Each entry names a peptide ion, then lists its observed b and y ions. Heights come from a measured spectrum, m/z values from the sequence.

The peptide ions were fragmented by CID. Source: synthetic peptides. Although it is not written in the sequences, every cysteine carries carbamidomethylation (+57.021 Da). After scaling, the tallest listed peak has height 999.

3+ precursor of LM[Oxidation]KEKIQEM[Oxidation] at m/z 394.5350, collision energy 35
166.053 258 y1
195.114 23 b3++
259.636 77 b4++
261.127 86 b2
295.096 99 y2
323.683 89 b5++
332.670 6 y5++
380.225 205 b6++
397.192 2 y6++
423.154 30 y3
444.255 259 b7++
461.239 149 y7++
508.776 999 b8++
518.264 86 b4
534.757 224 y8++
646.359 23 b5
664.333 8 y5
759.443 6 b6
793.376 3 y6
887.502 2 b7

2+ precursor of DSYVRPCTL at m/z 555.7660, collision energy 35
203.066 39 b2
233.150 48 y2
311.153 3 b5++
323.671 1 y5++
366.130 168 b3
373.205 2 y6++
393.180 10 y3
439.695 8 b7++
454.737 307 y7++
465.198 218 b4
490.219 999 b8++
490.233 999 y4
498.253 34 y8++
621.299 606 b5
646.334 595 y5
718.352 8 b6
745.403 431 y6
878.383 85 b7
908.466 155 y7
979.430 68 b8
995.498 1 y8

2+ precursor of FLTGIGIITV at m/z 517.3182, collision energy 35
219.134 319 y2
261.160 41 b2
332.218 402 y3
362.207 99 b3
419.229 36 b4
445.302 115 y4
502.324 999 y5
532.313 714 b5
589.334 34 b6
615.408 34 y6
672.429 137 y7
702.419 680 b7
773.477 26 y8
815.503 648 b8
916.550 190 b9

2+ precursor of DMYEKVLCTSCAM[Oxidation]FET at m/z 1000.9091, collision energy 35
396.177 49 y3
410.138 25 b3
520.233 22 b8++
539.181 87 b4
543.212 67 y4
614.249 76 y5
614.273 76 b10++
667.276 75 b5
694.288 14 b11++
766.344 271 b6
774.280 104 y6
803.324 115 b13++
861.312 332 y7
876.859 85 b14++
877.875 191 y14++
879.428 999 b7
941.380 54 b15++
962.359 312 y8